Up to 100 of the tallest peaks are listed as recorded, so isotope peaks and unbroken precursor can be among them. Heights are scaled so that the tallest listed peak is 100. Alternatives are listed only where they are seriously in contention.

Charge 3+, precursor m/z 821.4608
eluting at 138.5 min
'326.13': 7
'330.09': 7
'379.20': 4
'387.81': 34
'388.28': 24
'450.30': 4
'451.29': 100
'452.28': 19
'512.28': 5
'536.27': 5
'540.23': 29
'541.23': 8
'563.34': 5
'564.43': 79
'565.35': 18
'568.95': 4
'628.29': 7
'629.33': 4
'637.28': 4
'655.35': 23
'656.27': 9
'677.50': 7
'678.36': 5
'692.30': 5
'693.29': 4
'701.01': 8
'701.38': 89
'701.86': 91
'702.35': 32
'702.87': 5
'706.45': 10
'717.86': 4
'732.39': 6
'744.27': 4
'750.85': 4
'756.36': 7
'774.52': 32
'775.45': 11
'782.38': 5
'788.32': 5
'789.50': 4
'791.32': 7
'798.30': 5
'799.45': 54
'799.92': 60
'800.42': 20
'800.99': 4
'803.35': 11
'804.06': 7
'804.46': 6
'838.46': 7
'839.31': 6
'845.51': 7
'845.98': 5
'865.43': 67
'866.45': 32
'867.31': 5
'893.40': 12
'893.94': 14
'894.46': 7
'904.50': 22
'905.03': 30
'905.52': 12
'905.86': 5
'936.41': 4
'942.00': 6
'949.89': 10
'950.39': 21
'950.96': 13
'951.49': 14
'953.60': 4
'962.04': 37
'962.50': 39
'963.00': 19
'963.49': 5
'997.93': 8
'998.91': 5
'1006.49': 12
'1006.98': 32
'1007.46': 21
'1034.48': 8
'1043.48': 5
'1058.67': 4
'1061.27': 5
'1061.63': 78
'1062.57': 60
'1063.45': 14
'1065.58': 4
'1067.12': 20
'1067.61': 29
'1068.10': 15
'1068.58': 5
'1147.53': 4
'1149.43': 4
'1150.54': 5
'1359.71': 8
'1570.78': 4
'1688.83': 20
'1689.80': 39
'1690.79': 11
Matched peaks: 330.09 = b3, 387.81 = y4^2+, 451.29 = y1, 452.28 = y1 iso1, 512.28 = a5, 540.23 = b5, 541.23 = b5 iso1, 564.43 = y2, 565.35 = y2 iso1, 637.28 = b6-H2O, 655.35 = b6, 656.27 = b6 iso1, 677.50 = y3, 701.86 = y10^2+, 774.52 = y4, 775.45 = y4 iso1, 799.92 = y12^2+, 865.43 = b8, 866.45 = b8 iso1, 893.94 = b17^2+, 904.50 = y14^2+, 950.39 = b18^2+, 962.04 = y15^2+, 962.50 = b9, 1006.98 = b19^2+, 1061.63 = b10, 1062.57 = b10 iso1, 1067.12 = y17^2+, 1688.83 = b16
ID: SELPLDPLPVPTEEGNPLLK[TMTpro]
How sure: 0.99
Elemental formula: C106[13C]7H185N23[15N]2O35; Monoisotopic mass: 2461.3640 Da; Mass error: -1.4 ppm; Cleavages seen: 10 of 19; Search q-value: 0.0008; Source protein: Neutral amino acid transporter B(0) (SLC1A5, Q15758); Organism: Homo sapiens; Observed mass: 2461.361 Da; Order not shown by the fragments: S1-L3, P4-L5, P7-L8, P11-N16

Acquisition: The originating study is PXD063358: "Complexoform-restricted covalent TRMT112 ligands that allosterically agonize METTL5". The sample under study is from Homo sapiens. Sample details: strain: Ramos; material: cells; extract: streptavidin enrichment of probe-labelled proteins (protein-directed ABPP); method: TMT multiplex, MS3, Orbitrap; multiplexed conditions: DMSO or competitors FWG-1A, FWG-1B, FWG-2A, FWG-2B (50 µM, 3 h) followed by alkyne probes FWG-3A, FWG-3B, FWG-4A, FWG-4B (10 µM, 1 h); fraction: 05. Digestion protease: trypsin. The technique used to fragment the peptides was CID. Fragment m/z values are accurate only to about 0.5.